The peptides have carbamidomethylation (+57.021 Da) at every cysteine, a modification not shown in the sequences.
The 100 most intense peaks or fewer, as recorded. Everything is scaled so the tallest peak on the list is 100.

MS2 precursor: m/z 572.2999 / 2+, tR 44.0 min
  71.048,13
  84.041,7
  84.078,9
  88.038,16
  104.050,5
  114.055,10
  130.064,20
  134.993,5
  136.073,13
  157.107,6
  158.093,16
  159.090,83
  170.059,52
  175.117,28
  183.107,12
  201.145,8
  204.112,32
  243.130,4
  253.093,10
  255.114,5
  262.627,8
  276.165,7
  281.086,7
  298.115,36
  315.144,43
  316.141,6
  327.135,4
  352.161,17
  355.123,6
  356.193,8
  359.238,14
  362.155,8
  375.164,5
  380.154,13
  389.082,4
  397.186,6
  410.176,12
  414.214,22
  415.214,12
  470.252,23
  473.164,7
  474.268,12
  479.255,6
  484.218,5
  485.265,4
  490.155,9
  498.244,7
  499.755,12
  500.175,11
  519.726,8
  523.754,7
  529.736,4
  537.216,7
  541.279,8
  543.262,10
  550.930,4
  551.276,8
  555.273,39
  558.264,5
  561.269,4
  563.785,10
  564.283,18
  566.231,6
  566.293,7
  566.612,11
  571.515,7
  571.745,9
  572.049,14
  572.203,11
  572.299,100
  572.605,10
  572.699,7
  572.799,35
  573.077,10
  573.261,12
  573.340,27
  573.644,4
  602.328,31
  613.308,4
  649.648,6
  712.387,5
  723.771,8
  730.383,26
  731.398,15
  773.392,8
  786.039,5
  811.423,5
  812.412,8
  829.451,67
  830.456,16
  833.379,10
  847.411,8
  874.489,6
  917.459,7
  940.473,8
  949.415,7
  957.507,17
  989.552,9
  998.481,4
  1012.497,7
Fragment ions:
* 175.117 = y1 +R
* 359.238 = y3 +AL
* 474.268 = y4 +D
* 602.328 = y5 +Q
* 730.383 = y6 +Q
* 829.451 = y7 +V
* 957.507 = y8 +Q
* 479.255 = y8++
* 315.144 = b2 +WQ
* 414.214 = b3 +V
* 157.107 = y1-H2O
* 158.093 = y1-NH3
* 712.387 = y6-H2O
* 812.412 = y7-NH3
* 940.473 = y8-NH3
* 470.252 = y8-H2O++
* 298.115 = b2-NH3
* 397.186 = b3-NH3
* 563.785 = parent-NH3++
* 572.299 = parent++
* 356.193 = internal-QVQ
* 88.038 = imm. D
* 159.090 = imm. W
* 415.214 = b3 M+1
* 572.799 = parent++ M+1
* 830.456 = y7 M+1
Peptide call: WQVQQDALR (99%)
Modified residues: none
Elemental formula: C50H78N16O15
Calculated monoisotopic mass: 1142.5833 Da
Precursor error: +1.7 ppm
Explained intensity: 47%
Bonds covered: 7 of 8
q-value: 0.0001
Protein: Arsenic ABC transporter ATPase (arsA, I3R2E6)
Residues: 361-369
Neutral mass: 1142.585 Da

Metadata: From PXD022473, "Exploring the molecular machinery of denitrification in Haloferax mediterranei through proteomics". Species sampled: Haloferax mediterranei ATCC 33500. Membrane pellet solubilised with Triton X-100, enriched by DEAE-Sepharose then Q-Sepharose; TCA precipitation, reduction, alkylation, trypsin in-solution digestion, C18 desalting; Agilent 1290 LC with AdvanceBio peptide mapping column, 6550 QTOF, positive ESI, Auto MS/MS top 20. Protein cleavage by trypsin. These are CID spectra.